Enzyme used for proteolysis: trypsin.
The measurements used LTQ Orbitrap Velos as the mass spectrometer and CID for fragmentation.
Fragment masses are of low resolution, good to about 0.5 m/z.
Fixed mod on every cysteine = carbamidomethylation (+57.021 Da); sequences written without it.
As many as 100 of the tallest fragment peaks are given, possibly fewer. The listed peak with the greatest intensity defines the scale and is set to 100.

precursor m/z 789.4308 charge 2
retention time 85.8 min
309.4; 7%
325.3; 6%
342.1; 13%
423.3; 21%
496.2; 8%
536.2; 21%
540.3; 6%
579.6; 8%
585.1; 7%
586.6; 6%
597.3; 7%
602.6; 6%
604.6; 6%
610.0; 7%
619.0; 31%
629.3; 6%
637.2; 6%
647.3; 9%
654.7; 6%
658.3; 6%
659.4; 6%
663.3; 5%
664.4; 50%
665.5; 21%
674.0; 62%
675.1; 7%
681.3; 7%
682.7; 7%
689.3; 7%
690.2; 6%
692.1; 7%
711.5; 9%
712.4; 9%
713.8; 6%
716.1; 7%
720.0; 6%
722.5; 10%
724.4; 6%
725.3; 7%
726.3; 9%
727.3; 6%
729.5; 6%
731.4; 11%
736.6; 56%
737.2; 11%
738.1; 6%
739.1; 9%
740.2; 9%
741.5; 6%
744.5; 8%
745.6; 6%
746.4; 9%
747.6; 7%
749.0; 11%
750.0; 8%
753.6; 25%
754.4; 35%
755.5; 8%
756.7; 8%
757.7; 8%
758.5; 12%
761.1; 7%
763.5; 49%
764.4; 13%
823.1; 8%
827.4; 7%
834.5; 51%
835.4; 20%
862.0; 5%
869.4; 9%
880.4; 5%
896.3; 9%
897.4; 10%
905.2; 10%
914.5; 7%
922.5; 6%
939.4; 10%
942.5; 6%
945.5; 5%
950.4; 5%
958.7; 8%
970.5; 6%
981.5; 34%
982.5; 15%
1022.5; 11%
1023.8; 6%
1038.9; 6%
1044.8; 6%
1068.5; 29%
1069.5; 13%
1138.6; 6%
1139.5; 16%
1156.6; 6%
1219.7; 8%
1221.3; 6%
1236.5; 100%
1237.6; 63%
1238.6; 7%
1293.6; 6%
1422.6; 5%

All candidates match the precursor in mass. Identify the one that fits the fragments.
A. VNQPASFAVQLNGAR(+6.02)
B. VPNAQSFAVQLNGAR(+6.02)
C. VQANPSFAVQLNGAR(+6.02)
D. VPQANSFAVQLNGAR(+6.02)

Option A.

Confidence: almost certain
Labelled peaks: y12 = 1236.5; y12 M+1 = 1237.6; y13-H2O++ = 674.0; y8 = 834.5; y6 = 664.4; y7 = 763.5; y9 = 981.5; y12++ = 619.0; y10 = 1068.5; y5 = 536.2; y6 M+1 = 665.5; y4 = 423.3; y8 M+1 = 835.4; y11 = 1139.5; y9 M+1 = 982.5; y10 M+1 = 1069.5; y7 M+1 = 764.4; b3 = 342.1; b9-NH3 = 897.4; b7-H2O = 726.3; y7-NH3 = 746.4; y6-NH3 = 647.3; b9-H2O = 896.3; y12-NH3 = 1219.7; b6 = 597.3; b9 = 914.5; b11-NH3 = 1138.6